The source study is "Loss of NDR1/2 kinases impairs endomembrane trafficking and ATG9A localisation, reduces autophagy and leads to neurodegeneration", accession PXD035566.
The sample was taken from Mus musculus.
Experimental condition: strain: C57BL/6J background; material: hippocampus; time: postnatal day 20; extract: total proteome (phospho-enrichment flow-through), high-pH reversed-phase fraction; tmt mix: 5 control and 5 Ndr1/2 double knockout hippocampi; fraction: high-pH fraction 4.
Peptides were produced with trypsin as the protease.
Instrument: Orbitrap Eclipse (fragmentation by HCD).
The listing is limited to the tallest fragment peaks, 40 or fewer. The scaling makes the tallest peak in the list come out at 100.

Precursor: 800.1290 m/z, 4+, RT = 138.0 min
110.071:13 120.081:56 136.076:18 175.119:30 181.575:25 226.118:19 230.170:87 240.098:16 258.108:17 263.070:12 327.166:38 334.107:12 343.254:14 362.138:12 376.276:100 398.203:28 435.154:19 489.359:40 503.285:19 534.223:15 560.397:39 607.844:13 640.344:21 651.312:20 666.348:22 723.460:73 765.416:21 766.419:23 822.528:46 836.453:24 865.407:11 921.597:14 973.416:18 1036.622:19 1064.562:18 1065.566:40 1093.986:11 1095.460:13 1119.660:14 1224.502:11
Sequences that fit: {"[TMT6plex]-FC[Carbamidomethyl]NVDDDELREYC[Carbamidomethyl]IQAFESFVRR": "probable"}
PTMs: a TMT 6/10/11-plex tag on the N-terminus, carbamidomethylation on C2 and carbamidomethylation on C13; Mass error: -1.3 ppm; Bond coverage: 7 of 22; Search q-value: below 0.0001; From protein: Cullin-associated NEDD8-dissociated protein 1 (Cand1, Q6ZQ38); Location: 263-285
Explained peaks:
175.119	y(1)
651.312	b(3)
865.407	b(5)
1095.460	b(7)
1224.502	b(8)
973.416	b(13)²⁺
1093.986	b(15)²⁺
120.081	imm. F
136.076	imm. Y
230.170	whole tag